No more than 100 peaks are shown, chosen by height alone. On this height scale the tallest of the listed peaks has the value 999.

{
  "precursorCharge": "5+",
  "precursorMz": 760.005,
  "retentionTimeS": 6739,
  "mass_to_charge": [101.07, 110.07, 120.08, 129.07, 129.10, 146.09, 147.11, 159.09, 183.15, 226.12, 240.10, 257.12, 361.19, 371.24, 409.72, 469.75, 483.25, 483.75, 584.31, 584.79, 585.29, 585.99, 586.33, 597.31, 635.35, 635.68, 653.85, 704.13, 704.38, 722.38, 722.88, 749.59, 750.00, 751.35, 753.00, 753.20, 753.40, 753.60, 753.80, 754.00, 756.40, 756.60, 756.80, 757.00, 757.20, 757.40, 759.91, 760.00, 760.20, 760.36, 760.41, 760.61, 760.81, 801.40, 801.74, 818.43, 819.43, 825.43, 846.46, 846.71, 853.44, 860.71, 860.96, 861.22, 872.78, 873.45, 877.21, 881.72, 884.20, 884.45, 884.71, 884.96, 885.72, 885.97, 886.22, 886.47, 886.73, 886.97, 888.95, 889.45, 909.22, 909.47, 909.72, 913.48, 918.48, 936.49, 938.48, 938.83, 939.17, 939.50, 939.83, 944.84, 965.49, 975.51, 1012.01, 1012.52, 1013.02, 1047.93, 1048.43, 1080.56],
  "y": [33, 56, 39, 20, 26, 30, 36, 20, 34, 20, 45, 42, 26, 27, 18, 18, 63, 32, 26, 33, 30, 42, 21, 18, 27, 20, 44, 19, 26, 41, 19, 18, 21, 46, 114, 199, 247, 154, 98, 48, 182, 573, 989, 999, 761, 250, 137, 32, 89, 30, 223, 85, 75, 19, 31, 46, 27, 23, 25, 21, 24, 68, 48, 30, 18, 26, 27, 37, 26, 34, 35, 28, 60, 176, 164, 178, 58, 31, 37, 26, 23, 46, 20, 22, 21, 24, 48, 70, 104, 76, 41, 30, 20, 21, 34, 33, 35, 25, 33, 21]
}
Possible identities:
1. (ac)-DADKRITPLKTLNHQFVTMTHLLDFPHSNHVK, 90%
Monoisotopic mass: 3794.9679 Da
Observed mass: 3794.989 Da
Stretches of unproven order: D1-K10, T11-L12, N13-Q15, T18-T20, L23-D24, S28-V31
Fragment matches: 147.11 = y(1), 584.31 = y(5), 361.19 = y(6) 2+, 818.43 = y(7), 409.72 = y(7) 2+, 965.49 = y(8), 483.25 = y(8) 2+, 597.31 = y(10) 2+, 653.85 = y(11) 2+, 722.38 = y(12) 2+, 888.95 = y(15) 2+, 938.48 = y(16) 2+, 1012.01 = y(17) 2+, 801.40 = y(20) 3+, 872.78 = y(22) 3+, 129.10 = y(1)-H2O, 756.40 = parent-H2O 5+, 756.60 = parent-NH3 5+, 760.00 = parent 5+, 101.07 = Q immonium, 110.07 = H immonium, 120.08 = F immonium, 483.75 = y(8) 2+ 13C, 722.88 = y(12) 2+ 13C, 756.80 = parent-NH3 5+ 13C, 757.00 = parent-NH3 5+ 13C2, 757.20 = parent-NH3 5+ 13C3, 760.20 = parent 5+ 13C, 760.41 = parent 5+ 13C2, 760.61 = parent 5+ 13C3, 801.74 = y(20) 3+ 13C, 819.43 = y(7) 13C, 889.45 = y(15) 2+ 13C, 1012.52 = y(17) 2+ 13C, 1013.02 = y(17) 2+ 13C2

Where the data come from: Taxonomy: Homo sapiens. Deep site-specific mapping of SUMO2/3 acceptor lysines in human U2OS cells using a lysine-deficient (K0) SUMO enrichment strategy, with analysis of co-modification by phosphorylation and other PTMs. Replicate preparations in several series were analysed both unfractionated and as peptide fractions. The fragments were produced by HCD.